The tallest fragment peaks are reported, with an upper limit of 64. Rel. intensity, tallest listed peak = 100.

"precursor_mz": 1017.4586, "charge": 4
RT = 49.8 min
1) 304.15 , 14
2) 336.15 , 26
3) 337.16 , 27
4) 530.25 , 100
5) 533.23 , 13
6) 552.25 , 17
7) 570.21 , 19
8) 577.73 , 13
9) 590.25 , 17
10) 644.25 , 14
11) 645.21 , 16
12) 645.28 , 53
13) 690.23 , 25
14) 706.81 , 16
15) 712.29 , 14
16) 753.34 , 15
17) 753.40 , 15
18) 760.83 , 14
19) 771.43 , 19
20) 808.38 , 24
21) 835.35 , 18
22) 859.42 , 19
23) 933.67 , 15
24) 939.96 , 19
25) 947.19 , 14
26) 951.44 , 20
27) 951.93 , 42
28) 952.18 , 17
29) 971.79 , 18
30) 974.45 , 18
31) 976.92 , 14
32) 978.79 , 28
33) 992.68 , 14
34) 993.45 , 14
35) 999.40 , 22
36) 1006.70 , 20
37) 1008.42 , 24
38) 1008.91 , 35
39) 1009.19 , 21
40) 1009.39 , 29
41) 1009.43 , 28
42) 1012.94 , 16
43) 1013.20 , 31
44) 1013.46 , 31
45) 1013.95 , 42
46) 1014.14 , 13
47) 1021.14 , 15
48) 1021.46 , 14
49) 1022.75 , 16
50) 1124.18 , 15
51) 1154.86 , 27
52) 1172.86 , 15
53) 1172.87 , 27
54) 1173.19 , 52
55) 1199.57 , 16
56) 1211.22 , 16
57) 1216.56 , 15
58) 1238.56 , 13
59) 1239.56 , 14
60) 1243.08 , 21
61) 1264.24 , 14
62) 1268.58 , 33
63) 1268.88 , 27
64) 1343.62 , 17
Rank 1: TYASQGGTNEQWQMSLGTSEDHQHFTC[Carbamidomethyl]TIWRPQGK
Posterior probability: 0.60
Other candidates: anything else - 0.40
Neutral mass: 4065.805 Da
Annotation:
m/z 771.43: y6
m/z 1199.57: y20++
m/z 1243.08: y21++ +S
m/z 1172.87: y30+++
m/z 951.44: y33++++ +ASQ
m/z 336.15: b3 +TYA
m/z 1009.43: b10
m/z 533.23: b5-H2O
m/z 590.25: b6-H2O
m/z 1012.94: precursor-H2O++++
m/z 1013.20: precursor-NH3++++

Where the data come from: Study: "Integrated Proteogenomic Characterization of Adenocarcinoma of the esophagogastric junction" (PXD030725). The biological material was derived from Homo sapiens. Digestion: trypsin. What were the spectra measured on? autoflex.